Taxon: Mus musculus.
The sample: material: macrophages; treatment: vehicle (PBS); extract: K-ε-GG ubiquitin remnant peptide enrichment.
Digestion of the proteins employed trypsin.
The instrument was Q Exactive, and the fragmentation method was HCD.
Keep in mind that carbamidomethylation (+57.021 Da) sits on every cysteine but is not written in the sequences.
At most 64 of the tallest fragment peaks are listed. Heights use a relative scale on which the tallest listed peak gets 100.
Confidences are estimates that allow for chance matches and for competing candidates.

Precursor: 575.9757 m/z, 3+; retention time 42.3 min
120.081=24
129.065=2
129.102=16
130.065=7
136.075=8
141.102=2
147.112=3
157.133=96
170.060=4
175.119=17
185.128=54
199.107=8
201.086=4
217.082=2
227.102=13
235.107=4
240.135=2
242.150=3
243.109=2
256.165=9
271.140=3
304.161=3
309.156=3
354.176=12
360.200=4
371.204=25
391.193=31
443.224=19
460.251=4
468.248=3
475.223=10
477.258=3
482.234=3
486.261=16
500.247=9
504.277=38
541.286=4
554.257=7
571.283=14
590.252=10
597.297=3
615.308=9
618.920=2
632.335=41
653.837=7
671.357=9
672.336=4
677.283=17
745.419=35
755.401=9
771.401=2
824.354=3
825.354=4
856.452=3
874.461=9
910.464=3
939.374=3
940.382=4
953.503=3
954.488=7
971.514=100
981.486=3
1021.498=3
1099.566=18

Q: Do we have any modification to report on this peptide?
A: Yes. Modification(s): a diglycine remnant of ubiquitin on K5.

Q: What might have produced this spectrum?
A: ALAEK[GG]QPELQISER (99%)

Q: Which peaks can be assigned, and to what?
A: a2 = 157.133, y1 = 175.119, b2 = 185.128, internal PE-CO = 199.107, internal AE = 201.086, internal SE = 217.082, internal PE = 227.102, internal LQ = 242.150, b3 = 256.165, y2 = 304.161, internal K[GG]Q = 371.204, y3 = 391.193, internal AEK[GG] = 443.224, y8-H2O^2 = 477.258, internal EK[GG]Q-H2O = 482.234, y8^2 = 486.261, internal EK[GG]Q = 500.247, y4 = 504.277, y9-H2O^2 = 541.286, internal AEK[GG]Q = 571.283, internal EK[GG]QP = 597.297, y5-NH3 = 615.308, y5 = 632.335, y10^2 = 671.357, y6 = 745.419, b6 = 755.401, y12^2 = 771.401, y7-H2O = 856.452, y7 = 874.461, y8-H2O = 953.503, y8-NH3 = 954.488, y8 = 971.514, y9 = 1099.566

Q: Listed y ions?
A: y1, y2, y3, y4, y5, y6, y7, y8, y9, y10 and y12.

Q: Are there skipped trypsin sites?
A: No site was missed.

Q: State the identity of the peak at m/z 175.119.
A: What appears at m/z 175.119 is y1, namely the last residue (R), charge 1+.